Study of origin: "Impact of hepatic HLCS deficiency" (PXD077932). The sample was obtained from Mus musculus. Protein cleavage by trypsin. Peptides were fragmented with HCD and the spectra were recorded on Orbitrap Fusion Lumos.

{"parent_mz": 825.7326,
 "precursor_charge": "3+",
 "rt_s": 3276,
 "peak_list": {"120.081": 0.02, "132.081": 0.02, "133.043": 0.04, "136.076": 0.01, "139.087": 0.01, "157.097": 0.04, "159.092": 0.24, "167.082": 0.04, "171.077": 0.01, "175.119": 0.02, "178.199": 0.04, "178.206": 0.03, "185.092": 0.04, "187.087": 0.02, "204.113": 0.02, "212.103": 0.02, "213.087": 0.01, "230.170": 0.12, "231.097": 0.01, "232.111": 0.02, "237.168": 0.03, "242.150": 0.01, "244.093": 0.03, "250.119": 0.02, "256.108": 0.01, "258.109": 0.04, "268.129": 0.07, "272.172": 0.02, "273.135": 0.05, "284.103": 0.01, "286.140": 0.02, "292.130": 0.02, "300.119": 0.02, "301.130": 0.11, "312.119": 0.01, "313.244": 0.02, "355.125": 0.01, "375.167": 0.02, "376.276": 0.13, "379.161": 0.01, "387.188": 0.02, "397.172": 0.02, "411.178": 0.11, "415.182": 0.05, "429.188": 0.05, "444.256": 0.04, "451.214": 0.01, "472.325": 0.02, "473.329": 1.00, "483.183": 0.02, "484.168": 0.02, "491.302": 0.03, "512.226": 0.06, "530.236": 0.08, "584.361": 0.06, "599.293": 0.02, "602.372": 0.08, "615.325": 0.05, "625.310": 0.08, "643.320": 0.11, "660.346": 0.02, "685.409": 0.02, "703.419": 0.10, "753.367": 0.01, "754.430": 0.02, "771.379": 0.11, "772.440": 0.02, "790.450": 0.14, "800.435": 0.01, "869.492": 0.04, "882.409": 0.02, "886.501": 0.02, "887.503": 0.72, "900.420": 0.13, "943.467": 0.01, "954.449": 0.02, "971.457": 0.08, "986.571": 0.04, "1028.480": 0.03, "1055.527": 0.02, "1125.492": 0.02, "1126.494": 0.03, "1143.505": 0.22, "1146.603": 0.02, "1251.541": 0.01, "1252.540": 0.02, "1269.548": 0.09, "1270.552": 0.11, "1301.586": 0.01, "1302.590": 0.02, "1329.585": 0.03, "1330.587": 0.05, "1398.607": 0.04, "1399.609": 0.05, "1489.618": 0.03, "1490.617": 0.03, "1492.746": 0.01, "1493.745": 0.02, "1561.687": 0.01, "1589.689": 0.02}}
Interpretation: HYQTIQEAGDWC[Carbamidomethyl]VPSTEPK[TMT6plex]
Confidence: 99%
Modified residues: carbamidomethylation on C12 and a TMT 6/10/11-plex tag on K19 | Formula: C106[13C]4H164N27[15N]O35S | Calculated mass: 2474.1739 Da | Precursor mass error: +0.8 ppm | Bond coverage: 17 of 18 | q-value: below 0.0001 | Observed mass: 2474.176 Da
What each peak is:
- imm(C(cam)), 133.043
- imm(Y), 136.076
- int PS-CO, 157.097
- imm(W), 159.092
- int PS-H2O, 167.082
- int PS, 185.092
- int TE-H2O, 213.087
- intact tag, 230.170
- int TE, 231.097
- y2^2+, 237.168
- int IQ, 242.150
- int AGD, 244.093
- int QE, 258.109
- int PST-H2O, 268.129
- a2, 273.135
- int PST, 286.140
- int YQ, 292.130
- b2, 301.130
- y1, 376.276
- b3-H2O, 411.178
- int PSTE, 415.182
- b3, 429.188
- y6^2+, 444.256
- y2, 473.329
- b4-H2O, 512.226
- b4, 530.236
- y3-H2O, 584.361
- y3, 602.372
- a5, 615.325
- b5-H2O, 625.310
- b5, 643.320
- y4-H2O, 685.409
- y4, 703.419
- b6-H2O, 753.367
- b6, 771.379
- y5-H2O, 772.440
- y5, 790.450
- y6-H2O, 869.492
- b7-H2O, 882.409
- y6, 887.503
- b7, 900.420
- a8, 943.467
- b8, 971.457
- y7, 986.571
- b9, 1028.480
- b10-H2O, 1125.492
- b10-H2O M+1, 1126.494
- b10, 1143.505
- y8, 1146.603
- a11, 1301.586
- a11 M+1, 1302.590
- b11, 1329.585
- b12, 1489.618
- b12 M+1, 1490.617